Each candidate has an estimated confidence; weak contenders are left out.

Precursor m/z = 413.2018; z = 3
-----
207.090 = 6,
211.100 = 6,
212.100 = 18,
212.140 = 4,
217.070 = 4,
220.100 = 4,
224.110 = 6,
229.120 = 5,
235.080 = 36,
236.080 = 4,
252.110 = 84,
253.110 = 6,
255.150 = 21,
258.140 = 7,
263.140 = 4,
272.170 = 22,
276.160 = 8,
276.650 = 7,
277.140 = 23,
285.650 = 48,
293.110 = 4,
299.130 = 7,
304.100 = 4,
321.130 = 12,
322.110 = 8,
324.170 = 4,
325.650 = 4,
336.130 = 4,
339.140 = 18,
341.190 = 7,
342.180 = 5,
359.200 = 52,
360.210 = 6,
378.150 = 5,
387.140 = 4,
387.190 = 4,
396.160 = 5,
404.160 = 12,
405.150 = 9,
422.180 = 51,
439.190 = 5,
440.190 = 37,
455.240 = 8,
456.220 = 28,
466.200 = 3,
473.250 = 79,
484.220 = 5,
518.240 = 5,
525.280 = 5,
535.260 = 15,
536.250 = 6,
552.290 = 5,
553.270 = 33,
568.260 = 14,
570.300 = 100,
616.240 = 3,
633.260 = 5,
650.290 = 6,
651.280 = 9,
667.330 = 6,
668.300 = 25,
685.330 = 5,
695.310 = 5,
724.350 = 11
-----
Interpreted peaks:
- y5, 570.300
- b2, 252.110
- y4, 473.250
- y3, 359.200
- b4-H2O, 422.180
- y5(2+), 285.650
- b4, 440.190
- b2-NH3, 235.080
- b5, 553.270
- y4-NH3, 456.220
- b6, 668.300
- b5(2+), 277.140
- y2, 272.170
- y2-NH3, 255.150
- b3, 339.140
- b5-H2O, 535.260
- b3-H2O, 321.130
- b6-NH3, 651.280
- b3-NH3, 322.110
- y4-H2O, 455.240
- y5-H2O(2+), 276.650
- y3-H2O, 341.190
- a2, 224.110
- b5-NH3, 536.250
- b6-H2O, 650.290
- LD internal, 229.120
- y6, 685.330
- y3-NH3, 342.180
- a5, 525.280
- y5-H2O, 552.290
- b6-H2O(2+), 325.650
Candidates, best first:
  NHSTLDPNSPR (confident)
Modifications: none
Formula: C50H80N18O19
Monoisotopic mass: 1236.5847 Da
Intensity explained: 79%
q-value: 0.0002
Precursor neutral mass: 1236.584 Da
Residues the ladder does not order: N1-H2, P10-R11

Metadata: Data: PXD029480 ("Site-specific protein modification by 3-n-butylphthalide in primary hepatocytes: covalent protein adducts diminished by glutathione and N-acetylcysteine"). In terms of species, the sample is from Rattus norvegicus. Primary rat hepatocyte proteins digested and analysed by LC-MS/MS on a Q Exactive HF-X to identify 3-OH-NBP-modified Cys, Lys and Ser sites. The proteins were cleaved with trypsin. Data were collected on Q Exactive HF-X.